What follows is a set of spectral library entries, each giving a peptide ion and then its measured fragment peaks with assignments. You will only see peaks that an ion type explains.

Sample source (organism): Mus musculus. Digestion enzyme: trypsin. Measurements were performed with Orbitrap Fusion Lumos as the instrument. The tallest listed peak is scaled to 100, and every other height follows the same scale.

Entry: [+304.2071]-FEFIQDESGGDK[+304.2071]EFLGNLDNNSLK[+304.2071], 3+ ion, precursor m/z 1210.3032
305.214 / 21 tag ion
424.287 / 11 a1
451.319 / 100 y1
452.282 / 39 b1
564.403 / 26 y2
581.326 / 38 b2
651.436 / 37 y3
700.395 / 10 a3
728.391 / 34 b3
765.476 / 13 y4
813.483 / 11 a4
841.475 / 17 b4
879.518 / 46 y5
969.528 / 16 b5
994.547 / 24 y6
1107.637 / 17 y7
1213.608 / 16 b7
1278.694 / 24 y9
1300.645 / 9 b8
1529.704 / 20 b11
1538.836 / 14 y11
2091.051 / 14 b13
Certainty: 0.99

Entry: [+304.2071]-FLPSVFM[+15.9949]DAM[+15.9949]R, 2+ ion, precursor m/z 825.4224
120.081 / 21 imm. F
158.092 / 15 y1-NH3
175.119 / 55 y1
305.215 / 52 tag ion
329.192 / 45 y3-CH4SO
393.191 / 17 y3
424.288 / 39 a1
452.283 / 94 b1
537.372 / 20 a2
565.367 / 100 b2
848.522 / 16 b5
995.582 / 17 b6
1021.475 / 32 y9-CH4SO
1085.469 / 18 y9
Certainty: 0.99

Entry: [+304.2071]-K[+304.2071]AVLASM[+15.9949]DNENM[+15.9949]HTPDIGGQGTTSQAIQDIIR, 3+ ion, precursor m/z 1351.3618
175.118 / 48 y1
305.213 / 12 tag ion
401.286 / 80 y3
516.313 / 14 y4
644.370 / 24 y5
737.515 / 48 b1
757.455 / 31 y6
808.553 / 32 b2
828.493 / 39 y7
879.621 / 12 a3
907.620 / 48 b3
1020.704 / 45 b4
1041.533 / 12 b13++
1043.582 / 27 y9
1144.621 / 17 y10
1178.765 / 12 b6
1376.839 / 40 b8-CH4SO
1440.839 / 20 b8
1487.780 / 31 y14
1544.797 / 55 y15
1657.885 / 51 y16
1733.968 / 13 b11-CH4SO
1869.962 / 100 y18
1880.995 / 14 b12-CH4SO
1971.008 / 15 y19
2166.085 / 12 b14-NH3
Certainty: 0.99